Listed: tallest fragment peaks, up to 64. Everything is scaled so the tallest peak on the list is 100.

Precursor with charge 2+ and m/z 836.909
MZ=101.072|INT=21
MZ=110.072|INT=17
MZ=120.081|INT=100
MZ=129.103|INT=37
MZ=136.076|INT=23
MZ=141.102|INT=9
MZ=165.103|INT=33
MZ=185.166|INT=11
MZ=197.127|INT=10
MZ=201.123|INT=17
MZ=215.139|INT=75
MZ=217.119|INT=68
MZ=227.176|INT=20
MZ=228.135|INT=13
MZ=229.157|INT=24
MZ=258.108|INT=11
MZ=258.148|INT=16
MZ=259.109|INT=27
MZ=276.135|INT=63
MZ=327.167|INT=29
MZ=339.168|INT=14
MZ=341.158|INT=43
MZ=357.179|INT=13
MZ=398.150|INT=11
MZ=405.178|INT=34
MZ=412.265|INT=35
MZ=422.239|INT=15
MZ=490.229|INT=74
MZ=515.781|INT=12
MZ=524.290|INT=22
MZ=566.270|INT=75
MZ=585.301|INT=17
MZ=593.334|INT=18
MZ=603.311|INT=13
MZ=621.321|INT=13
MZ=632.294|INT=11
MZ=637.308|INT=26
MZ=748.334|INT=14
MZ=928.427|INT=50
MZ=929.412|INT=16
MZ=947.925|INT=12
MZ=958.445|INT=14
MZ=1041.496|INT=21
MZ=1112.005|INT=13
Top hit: FQELNIYQAPQHQG, probability 99%
Modified residues: none
Monoisotopic mass: 1671.8005 Da
Intensity explained: 45%
Bonds covered: 6 of 13
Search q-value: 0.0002
Protein: AAA+ ATPase domain-containing protein (AXG93_2016s1270, A0A176VWR6)
Organism: Marchantia polymorpha
Precursor neutral mass: 1671.803 Da
Order not shown by the fragments: F1-Q2, L4-I6, Y7-Q8, P10-Q11, H12-G14
What each peak is: 120.081 is F immonium, 566.270 is y5, 276.135 is b2, 928.427 is y8, 341.158 is y3, 405.178 is b3, 259.109 is b2-NH3, 637.308 is y6, 136.076 is Y immonium, 101.072 is Q immonium, 110.072 is H immonium, 339.168 is int. ELN-H2O, 748.334 is y7-NH3, 228.135 is int. LN, 357.179 is int. ELN, 258.108 is int. QE

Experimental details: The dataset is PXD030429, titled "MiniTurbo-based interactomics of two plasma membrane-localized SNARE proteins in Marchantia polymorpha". Sample source (organism): Marchantia polymorpha. Protein digestion was performed with trypsin. Tandem mass spectra were obtained on Q Exactive by means of HCD fragmentation.